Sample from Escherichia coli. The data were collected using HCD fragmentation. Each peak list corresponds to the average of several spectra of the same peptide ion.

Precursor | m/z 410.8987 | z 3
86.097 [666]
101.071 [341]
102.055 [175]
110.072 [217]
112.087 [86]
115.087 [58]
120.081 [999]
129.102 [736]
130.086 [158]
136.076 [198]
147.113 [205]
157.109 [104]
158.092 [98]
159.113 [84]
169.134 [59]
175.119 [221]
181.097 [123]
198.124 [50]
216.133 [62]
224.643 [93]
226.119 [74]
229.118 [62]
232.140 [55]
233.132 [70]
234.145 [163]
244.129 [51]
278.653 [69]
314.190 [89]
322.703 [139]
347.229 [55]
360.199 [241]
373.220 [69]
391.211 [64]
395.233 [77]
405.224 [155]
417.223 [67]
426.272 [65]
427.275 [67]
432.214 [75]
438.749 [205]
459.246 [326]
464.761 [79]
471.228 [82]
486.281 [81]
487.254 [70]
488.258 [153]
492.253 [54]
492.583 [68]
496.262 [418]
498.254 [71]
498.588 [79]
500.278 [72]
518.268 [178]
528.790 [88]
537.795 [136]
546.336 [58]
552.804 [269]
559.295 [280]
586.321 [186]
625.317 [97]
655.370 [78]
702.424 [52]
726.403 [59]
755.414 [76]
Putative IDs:
1. RRYPVAQGAGR | near certain
Theoretical neutral mass: 1229.6741 Da
Backbone bonds with an ion: 9 of 10
Order not fixed by the main ion series: P4-V5
Annotated peaks: 101.071 -> Imm-Q; 112.087 -> Imm-R-17; 136.076 -> Imm-Y; 157.109 -> b2^2; 158.092 -> y1-17; 175.119 -> y1; 232.140 -> y2; 278.653 -> b4-17^2; 360.199 -> y4; 405.224 -> precursor-17^3; 417.223 -> internal RYP; 459.246 -> b3-17; 464.761 -> b8^2; 471.228 -> y5-17; 488.258 -> y5; 500.278 -> b9^2; 528.790 -> b10^2; 537.795 -> y10^2; 559.295 -> y6; 655.370 -> b5-17; 726.403 -> b6-17; 755.414 -> y8